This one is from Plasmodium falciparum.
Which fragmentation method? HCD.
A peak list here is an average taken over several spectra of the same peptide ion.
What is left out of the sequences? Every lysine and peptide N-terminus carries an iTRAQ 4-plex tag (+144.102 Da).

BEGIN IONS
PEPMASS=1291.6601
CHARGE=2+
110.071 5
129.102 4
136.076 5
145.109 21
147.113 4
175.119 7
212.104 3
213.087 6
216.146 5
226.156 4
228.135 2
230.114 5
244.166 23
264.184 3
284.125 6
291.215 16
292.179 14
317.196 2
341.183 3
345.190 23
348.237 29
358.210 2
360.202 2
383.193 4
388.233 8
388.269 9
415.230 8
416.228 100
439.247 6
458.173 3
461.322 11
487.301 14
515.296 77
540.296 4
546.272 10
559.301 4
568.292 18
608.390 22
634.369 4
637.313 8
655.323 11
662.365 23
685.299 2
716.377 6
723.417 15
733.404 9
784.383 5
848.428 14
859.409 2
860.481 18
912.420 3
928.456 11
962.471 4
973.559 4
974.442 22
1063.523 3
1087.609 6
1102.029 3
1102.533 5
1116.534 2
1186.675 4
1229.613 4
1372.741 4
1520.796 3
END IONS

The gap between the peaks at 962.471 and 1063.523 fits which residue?
Gap: 101.052 | Match: threonine (T) | Residue mass: 101.048

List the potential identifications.
AEAVFADNTFGEVNLHDFIGK
Confidence: secure, 99%

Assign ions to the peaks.
- imm(H), 110.071
- tag ion, 145.109
- b1, 216.146
- int(NL), 228.135
- y1, 291.215
- a2, 317.196
- b2, 345.190
- y2, 348.237
- a3, 388.233
- b3, 416.228
- y3, 461.322
- a4, 487.301
- b4, 515.296
- y4, 608.390
- a5, 634.369
- b5, 662.365
- y5, 723.417
- b6, 733.404
- b7, 848.428
- y6, 860.481
- b8, 962.471
- y7, 973.559
- b9, 1063.523
- y8, 1087.609
- y9, 1186.675
- y11, 1372.741

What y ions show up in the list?
y1, y2, y3, y4, y5, y6, y7, y8, y9 and y11.

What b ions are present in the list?
b1, b2, b3, b4, b5, b6, b7, b8 and b9.

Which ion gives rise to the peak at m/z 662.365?
Identity of m/z 662.365: b5 - the first 5 residues (AEAVF), charge 1+.